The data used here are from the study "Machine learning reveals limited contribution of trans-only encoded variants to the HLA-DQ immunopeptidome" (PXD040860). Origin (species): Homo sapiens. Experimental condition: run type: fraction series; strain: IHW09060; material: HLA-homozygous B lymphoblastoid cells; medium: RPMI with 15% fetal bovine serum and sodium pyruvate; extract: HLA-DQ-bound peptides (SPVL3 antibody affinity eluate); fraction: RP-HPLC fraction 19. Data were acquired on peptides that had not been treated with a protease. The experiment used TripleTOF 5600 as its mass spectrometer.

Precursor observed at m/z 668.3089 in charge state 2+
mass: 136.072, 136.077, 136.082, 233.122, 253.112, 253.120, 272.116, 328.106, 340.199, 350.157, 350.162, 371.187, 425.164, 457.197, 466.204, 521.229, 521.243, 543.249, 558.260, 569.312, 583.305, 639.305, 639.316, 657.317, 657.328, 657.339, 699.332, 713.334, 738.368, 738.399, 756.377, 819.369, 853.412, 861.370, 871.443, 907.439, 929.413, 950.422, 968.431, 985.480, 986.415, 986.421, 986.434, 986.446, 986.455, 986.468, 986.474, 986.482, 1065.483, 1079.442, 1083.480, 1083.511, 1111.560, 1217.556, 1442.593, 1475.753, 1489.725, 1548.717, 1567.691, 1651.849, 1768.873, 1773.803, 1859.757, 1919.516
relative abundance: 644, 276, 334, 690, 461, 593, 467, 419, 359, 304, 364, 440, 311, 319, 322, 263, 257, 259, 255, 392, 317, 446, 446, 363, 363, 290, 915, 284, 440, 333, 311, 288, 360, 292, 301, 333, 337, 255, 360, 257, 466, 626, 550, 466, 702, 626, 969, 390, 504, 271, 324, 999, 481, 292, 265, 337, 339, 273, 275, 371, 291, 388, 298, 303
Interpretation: VGDVGQTVDDPYA (prob. 0.99)
Chemical formula: C57H86N14O23 | Share of listed intensity explained: 25% | Cleavages seen: 7 of 12 | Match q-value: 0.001 | Protein match: Cofilin-1 (CFL1, P23528) | Position in protein: 57-69 | Organism: Homo sapiens | Observed mass: 1334.603 Da
What each peak is: Y immonium = 136.077 | y2+ = 253.120 | b3+ = 272.116 | internal DDP = 328.106 | y3+ = 350.162 | b4+ = 371.187 | b7-H2O+ = 639.305 | b7+ = 657.317 | b8-H2O+ = 738.368 | b8+ = 756.377 | b9-H2O+ = 853.412 | b9+ = 871.443 | b10-H2O+ = 968.431 | b10+ = 986.446 | b11-H2O+ = 1065.483 | b11+ = 1083.480